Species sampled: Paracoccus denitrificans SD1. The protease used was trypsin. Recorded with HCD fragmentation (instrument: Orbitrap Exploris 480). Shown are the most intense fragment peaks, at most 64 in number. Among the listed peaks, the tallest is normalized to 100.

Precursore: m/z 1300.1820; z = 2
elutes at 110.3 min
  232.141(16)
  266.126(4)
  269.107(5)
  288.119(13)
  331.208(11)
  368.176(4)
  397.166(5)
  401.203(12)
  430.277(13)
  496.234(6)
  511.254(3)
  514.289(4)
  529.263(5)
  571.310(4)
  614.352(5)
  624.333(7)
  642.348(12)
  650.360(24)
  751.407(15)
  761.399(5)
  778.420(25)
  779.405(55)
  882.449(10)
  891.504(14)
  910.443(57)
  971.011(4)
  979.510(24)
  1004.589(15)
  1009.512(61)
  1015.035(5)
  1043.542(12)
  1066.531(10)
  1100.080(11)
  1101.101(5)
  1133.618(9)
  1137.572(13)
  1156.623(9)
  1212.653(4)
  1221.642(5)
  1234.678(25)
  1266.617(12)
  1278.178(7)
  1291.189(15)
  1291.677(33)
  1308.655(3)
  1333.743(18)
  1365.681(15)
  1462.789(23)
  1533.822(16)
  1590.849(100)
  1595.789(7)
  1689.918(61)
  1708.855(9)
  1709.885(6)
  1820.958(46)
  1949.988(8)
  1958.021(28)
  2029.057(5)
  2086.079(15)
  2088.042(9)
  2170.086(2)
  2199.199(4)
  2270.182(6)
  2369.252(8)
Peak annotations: y2+ (232.141); y3+ (331.208); y4+ (430.277); y6+ (650.360); y7+ (778.420); y8+ (891.504); y9+ (1004.589); y11+ (1234.678); y12+ (1333.743); y13+ (1462.789); y14+ (1533.822); y15+ (1590.849); y16+ (1689.918); y17+ (1820.958); y18+ (1958.021); y18++ (979.510); y19+ (2029.057); y19++ (1015.035); y20+ (2086.079); y20++ (1043.542); y21++ (1100.080); y22++ (1156.623); b3+ (288.119); b4+ (401.203); b5+ (514.289); b6+ (571.310); b7+ (642.348); b8+ (779.405); b9+ (910.443); b10+ (1009.512); b11+ (1066.531); b12+ (1137.572); b13+ (1266.617); b14+ (1365.681); b16+ (1595.789); b17+ (1708.855); b19+ (1949.988); b21+ (2170.086); b7-H2O+ (624.333); b8-H2O+ (761.399); a7+ (614.352); a8+ (751.407); a9+ (882.449); prec-NH3++ (1291.677); internal-GAH (266.126); internal-HM (269.107); internal-HMV (368.176); internal-GAHM (397.166)
Possible sequences:
1) TGELLGAHMVGAEVTELIQGYVVGR - very high
Chemical formula: C114H187N31O36S
Mass error: +0.7 ppm
Protein match: Dihydrolipoyl dehydrogenase (Pden_0611, A1AZM9)
Neutral mass: 2598.349 Da